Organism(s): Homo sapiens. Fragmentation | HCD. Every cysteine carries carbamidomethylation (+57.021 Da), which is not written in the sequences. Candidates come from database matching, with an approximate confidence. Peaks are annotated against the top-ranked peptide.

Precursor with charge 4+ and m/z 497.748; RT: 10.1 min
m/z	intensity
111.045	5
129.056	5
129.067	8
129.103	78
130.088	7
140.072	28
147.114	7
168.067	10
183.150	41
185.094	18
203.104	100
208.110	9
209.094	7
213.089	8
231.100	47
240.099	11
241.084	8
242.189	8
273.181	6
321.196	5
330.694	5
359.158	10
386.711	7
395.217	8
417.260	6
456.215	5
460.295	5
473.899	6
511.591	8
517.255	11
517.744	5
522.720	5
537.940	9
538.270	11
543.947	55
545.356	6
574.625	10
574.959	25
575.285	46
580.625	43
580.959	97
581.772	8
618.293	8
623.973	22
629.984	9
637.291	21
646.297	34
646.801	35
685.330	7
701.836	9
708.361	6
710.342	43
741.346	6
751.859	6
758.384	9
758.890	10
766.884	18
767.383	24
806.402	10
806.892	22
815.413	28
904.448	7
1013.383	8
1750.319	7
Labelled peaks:
129.103,y1-H2O+
130.088,y1-NH3+
147.114,y1+
203.104,a2+
213.089,b2-H2O+
231.100,b2+
242.189,int(LK)
273.181,y4++
330.694,y5++
359.158,b3+
395.217,y6++
456.215,b4+
473.899,y11+++
511.591,y12+++
517.255,y8++
543.947,y13+++
545.356,y4+
581.772,y9++
637.291,y10-H2O++
646.297,y10++
646.801,y10++ isotope
701.836,y11-NH3++
710.342,y11++
766.884,y12++
767.383,y12++ isotope
806.402,y13-H2O++
806.892,y13-NH3++
815.413,y13++
904.448,y7+
Assignment: TEQPLKEEEDEDRKNK
Estimated confidence: firm, 99%
Could also be: none in contention
Calculated mass: 1986.9494 Da
Protein match: Ermin (ERMN, Q8TAM6)
Residues: 135-150
Protein's organism: Homo sapiens
Measured neutral mass: 1986.963 Da
Residues the ladder does not order: T1-E2, R13-N15